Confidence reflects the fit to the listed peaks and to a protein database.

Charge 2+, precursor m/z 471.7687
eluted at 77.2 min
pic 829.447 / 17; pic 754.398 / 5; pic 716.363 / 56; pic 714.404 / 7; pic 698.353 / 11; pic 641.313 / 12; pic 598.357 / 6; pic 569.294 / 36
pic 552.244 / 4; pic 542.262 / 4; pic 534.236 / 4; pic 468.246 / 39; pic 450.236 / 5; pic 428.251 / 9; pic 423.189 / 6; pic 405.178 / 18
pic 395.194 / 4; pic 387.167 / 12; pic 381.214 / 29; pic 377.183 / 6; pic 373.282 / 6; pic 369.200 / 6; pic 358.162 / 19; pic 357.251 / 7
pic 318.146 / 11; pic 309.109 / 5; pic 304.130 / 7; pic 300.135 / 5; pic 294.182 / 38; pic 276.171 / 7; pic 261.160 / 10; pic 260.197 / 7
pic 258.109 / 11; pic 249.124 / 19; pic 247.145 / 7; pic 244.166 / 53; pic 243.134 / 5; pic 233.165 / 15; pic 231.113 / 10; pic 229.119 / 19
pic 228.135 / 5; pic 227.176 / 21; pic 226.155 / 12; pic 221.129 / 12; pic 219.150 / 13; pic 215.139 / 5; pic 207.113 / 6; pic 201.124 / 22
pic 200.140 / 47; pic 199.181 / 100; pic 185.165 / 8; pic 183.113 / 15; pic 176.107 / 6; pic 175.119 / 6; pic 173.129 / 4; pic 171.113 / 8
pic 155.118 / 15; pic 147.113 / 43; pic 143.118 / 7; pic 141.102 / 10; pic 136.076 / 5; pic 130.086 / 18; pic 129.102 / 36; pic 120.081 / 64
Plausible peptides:
  ILFTSSFK (firm, 99%)
Mods: none; Molecular formula: C46H71N9O12; Matched intensity: 57%; Bond coverage: 7 of 7; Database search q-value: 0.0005; Source protein: Cytokinin riboside 5'-monophosphate phosphoribohydrolase (HMPREF0397_2071, D5RFT6); Stretches of unproven order: none
Peak assignments: 199.181 a2, 120.081 F immonium, 716.363 y6, 147.113 y1, 468.246 y4, 294.182 y2, 129.102 y1-H2O, 569.294 y5, 381.214 y3, 227.176 b2, 249.124 internal FT, 130.086 y1-NH3, 829.447 y7, 233.165 internal LF-CO, 221.129 internal FT-CO, 698.353 y6-H2O, 261.160 internal LF, 231.113 internal FT-H2O, 276.171 y2-H2O, 423.189 internal FTSS, 450.236 y4-H2O

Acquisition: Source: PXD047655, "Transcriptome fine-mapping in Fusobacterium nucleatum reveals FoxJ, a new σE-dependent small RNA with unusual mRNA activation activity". Species sampled: Fusobacterium nucleatum subsp. nucleatum ATCC 23726. Conditions of this sample: strain: ATCC 23726; material: cells; genome: NZ_CP028109.1. The proteins underwent trypsin digestion. Spectra were recorded on Orbitrap Fusion using HCD fragmentation.